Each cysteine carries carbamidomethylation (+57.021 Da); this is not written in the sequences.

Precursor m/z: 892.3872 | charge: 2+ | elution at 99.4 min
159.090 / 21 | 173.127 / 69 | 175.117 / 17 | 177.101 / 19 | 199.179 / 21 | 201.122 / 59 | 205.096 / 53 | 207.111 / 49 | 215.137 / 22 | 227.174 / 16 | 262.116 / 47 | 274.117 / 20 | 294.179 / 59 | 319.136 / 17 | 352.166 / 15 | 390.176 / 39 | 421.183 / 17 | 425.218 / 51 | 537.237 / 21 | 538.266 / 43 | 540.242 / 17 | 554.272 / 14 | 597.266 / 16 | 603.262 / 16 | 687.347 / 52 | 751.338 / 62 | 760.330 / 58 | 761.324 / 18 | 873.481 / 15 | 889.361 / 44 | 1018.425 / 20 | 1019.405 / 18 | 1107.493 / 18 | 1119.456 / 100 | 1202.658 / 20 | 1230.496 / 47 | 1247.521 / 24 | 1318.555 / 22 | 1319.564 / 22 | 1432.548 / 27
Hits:
#1 FGFNAQTEEYGDMFK [0.99]
Modified residues: none | Theoretical neutral mass: 1782.7559 Da | Explained intensity: 53% | Bonds covered: 12 of 14 | Precursor neutral mass: 1782.760 Da
Matched peaks: {"y2": 294.18, "y3": 425.22, "y4": 540.24, "y5": 597.27, "y6": 760.33, "y7": 889.36, "y8": 1018.43, "y9": 1119.46, "y10": 1247.52, "y11": 1318.56, "b2": 205.10, "b3": 352.17, "b5": 537.24, "y10-17": 1230.50, "a2": 177.10, "int. FN": 262.12, "int. GFN": 319.14, "int. GFNA": 390.18, "y11 13C": 1319.56}

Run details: The proteins had been digested by trypsin. The spectra were recorded on Q Exactive.